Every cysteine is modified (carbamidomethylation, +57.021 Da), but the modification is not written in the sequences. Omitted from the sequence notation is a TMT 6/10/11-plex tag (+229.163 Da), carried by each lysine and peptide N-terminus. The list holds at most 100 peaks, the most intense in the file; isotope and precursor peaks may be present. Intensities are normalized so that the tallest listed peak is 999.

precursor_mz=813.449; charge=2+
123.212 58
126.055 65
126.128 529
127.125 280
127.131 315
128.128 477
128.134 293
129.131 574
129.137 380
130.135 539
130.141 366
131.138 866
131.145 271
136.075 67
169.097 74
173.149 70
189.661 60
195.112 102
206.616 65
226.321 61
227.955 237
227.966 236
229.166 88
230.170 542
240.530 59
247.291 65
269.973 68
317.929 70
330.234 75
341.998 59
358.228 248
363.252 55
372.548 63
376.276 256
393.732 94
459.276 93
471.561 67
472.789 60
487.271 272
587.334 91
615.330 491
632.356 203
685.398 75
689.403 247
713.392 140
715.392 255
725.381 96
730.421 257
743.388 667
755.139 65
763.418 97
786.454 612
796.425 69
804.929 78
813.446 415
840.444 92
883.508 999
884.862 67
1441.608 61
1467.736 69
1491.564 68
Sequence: QEQQPPPSEK
Certainty: 99%
Theoretical neutral mass: 1624.8826 Da
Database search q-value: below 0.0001
Protein match: Exosome complex component RRP45 (Rrp45, Q8T4A9)
Protein positions: 314-323
Organism: Drosophila melanogaster
Neutral mass: 1624.883 Da
Order not fixed by the main ion series: P7-E9
Identified fragments: 126.128 [reporter], 127.125 [reporter], 127.131 [reporter], 128.128 [reporter], 128.134 [reporter], 129.131 [reporter], 129.137 [reporter], 130.135 [reporter], 130.141 [reporter], 131.138 [reporter], 131.145 [reporter], 195.112 [internal PP], 230.170 [cleaved tag], 330.234 [a1], 358.228 [b1], 376.276 [y1], 393.732 [y5 2+], 459.276 [a2], 487.271 [b2], 587.334 [a3], 615.330 [b3], 689.403 [y4], 715.392 [a4], 725.381 [b4-H2O], 743.388 [b4], 786.454 [y5], 804.929 [prec-NH3 2+], 813.446 [prec 2+], 840.444 [b5], 883.508 [y6]

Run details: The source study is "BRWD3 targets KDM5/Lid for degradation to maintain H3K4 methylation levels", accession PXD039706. The sample was sourced from Drosophila melanogaster. Sample conditions: material: embryos; time: 18-24 h after egg laying; extract: anti-HA immunoprecipitation; mixed conditions: BRWD3-HA IP and Oregon-R control IP, 3 replicates each. The proteins were cleaved with trypsin. Measured on Orbitrap Fusion (HCD).